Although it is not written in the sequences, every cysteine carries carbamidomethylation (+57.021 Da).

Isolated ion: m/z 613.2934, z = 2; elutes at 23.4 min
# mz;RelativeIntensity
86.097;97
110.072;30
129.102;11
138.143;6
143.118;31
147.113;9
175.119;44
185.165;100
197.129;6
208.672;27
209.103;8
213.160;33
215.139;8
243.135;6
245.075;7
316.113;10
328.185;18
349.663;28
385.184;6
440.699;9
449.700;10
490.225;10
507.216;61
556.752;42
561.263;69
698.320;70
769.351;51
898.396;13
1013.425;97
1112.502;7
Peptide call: IVDEAHAEADR 0.99
PTMs: none | Chemical formula: C50H80N16O20 | Calculated monoisotopic mass: 1224.5735 Da | Bonds covered: 8 of 10 | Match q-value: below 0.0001 | Source protein: Cell division initiation protein (RAM_09100, A0A9R0NTF3) | Position in protein: 178-188 | Taxon: Amycolatopsis mediterranei
Peaks accounted for: 175.119 is y1, 490.225 is y4, 561.263 is y5, 698.320 is y6, 349.663 is y6²⁺, 769.351 is y7, 385.184 is y7²⁺, 898.396 is y8, 449.700 is y8²⁺, 1013.425 is y9, 507.216 is y9²⁺, 1112.502 is y10, 556.752 is y10²⁺, 213.160 is b2, 328.185 is b3, 440.699 is y8-H2O²⁺, 185.165 is a2, 209.103 is AH internal, 245.075 is DE internal, 316.113 is DEA internal, 86.097 is imm L/I, 110.072 is imm H

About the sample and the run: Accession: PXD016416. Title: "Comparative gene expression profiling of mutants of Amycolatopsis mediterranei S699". The sample was prepared from Amycolatopsis mediterranei S699. Conditions of this sample: material: cells. The sample was digested using trypsin. Note that the instrument was Q Exactive.